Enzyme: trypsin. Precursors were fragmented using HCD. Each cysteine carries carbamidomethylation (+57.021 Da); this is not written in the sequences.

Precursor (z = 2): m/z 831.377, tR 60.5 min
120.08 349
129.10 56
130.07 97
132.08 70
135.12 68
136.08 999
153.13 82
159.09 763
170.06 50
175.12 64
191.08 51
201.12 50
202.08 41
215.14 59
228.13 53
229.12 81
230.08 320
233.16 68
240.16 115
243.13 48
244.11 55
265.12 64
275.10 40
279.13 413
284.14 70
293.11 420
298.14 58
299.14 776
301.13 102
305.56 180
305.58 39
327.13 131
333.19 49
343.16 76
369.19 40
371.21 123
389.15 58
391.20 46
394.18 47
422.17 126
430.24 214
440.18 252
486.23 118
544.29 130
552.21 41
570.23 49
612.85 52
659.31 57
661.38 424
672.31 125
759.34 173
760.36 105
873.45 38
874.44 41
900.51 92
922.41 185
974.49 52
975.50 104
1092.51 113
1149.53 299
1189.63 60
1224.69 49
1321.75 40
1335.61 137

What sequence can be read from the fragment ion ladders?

Precursor neutral mass is 1660.739 Da (m/z 831.377, charge state 2+).

y ladder, read from the C-terminal end, beginning with water plus a proton (19.018):
y1 153.13: +134.11 = K(+6.02)
y2 240.16: +87.03 = S
y3 371.21: +131.05 = M
y4 486.23: +115.02 = D
y5 672.31: +186.08 = W
y6 759.34: +87.03 = S
y7 922.41: +163.07 = Y
y9 1092.51: +170.10 = a gap, perhaps A + V, or G + L/I
y10 1149.53: +57.02 = G
y11 1335.61: +186.08 = W
Remaining mass between the last y ion and MH+: 326.14 = tentatively Y + Y

Starting from a proton (1.007), the b series reads from the N-terminus:
b2 327.13: +326.12 = tentatively Y + Y
b4 570.23: +243.10 = a gap, perhaps D + Q, or E + N, or G + W

Together the steps give (326.12 Da)WG(170.10 Da)YSWDMSK[+6.0201], with each open stretch written as its mass.

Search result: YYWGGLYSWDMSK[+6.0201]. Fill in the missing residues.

The gap of 326.12 is YY, calculated 326.127.
The gap of 170.10 is GL, calculated 170.106.
Calculated mass 1660.733 Da; observed 1660.739 Da.

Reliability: 99%
Fragment matches: {"135.12": "y1-H2O", "136.08": "immonium Y", "153.13": "y1", "159.09": "immonium W", "228.13": "GGL internal", "240.16": "y2", "244.11": "WG internal", "299.14": "a2", "301.13": "WGG internal", "327.13": "b2", "371.21": "y3", "389.15": "SWD internal", "391.20": "GGLY internal", "486.23": "y4", "552.21": "YSWD internal", "570.23": "b4", "672.31": "y5", "759.34": "y6", "922.41": "y7", "1092.51": "y9", "1149.53": "y10", "1335.61": "y11"}